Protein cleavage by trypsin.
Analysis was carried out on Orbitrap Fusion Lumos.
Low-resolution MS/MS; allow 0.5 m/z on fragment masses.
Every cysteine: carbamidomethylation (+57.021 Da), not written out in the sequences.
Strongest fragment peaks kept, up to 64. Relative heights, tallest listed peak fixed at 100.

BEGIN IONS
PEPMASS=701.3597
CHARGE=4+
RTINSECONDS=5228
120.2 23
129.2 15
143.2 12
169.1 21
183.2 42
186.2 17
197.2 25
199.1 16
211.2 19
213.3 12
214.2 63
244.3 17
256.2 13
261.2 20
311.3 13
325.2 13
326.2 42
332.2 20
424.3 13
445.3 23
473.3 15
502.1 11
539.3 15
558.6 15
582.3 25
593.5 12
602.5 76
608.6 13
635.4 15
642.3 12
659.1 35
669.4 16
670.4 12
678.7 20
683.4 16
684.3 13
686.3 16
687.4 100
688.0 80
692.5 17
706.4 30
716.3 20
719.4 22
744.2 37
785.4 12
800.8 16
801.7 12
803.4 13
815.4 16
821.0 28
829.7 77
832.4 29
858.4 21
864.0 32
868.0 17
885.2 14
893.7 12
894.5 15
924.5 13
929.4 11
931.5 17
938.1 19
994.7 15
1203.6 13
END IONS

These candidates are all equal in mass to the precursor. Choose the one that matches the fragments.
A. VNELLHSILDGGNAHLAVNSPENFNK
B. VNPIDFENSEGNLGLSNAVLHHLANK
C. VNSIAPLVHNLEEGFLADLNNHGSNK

Selected: B, VNPIDFENSEGNLGLSNAVLHHLANK.

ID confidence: near certain, 99%
Fragment ions:
- y13²⁺, 687.4
- y16²⁺, 829.7
- y11²⁺, 602.5
- b2, 214.2
- y14²⁺ or b14²⁺, 744.2
- y12²⁺ or b12²⁺, 659.1
- y24³⁺, 864.0
- b13-H2O²⁺ or y20³⁺, 706.4
- y7, 832.4
- y5, 582.3
- immonium F, 120.2
- y4, 445.3
- y6, 719.4
- y3, 332.2
- y2, 261.2
- a2, 186.2
- y8, 931.5
- b15²⁺ or y15²⁺, 800.8
- b6, 686.3
- b6-NH3, 669.4
- b7, 815.4
- y19²⁺, 994.7
- b5, 539.3
- b4, 424.3
- b3, 311.3
- y11, 1203.6
- b8, 929.4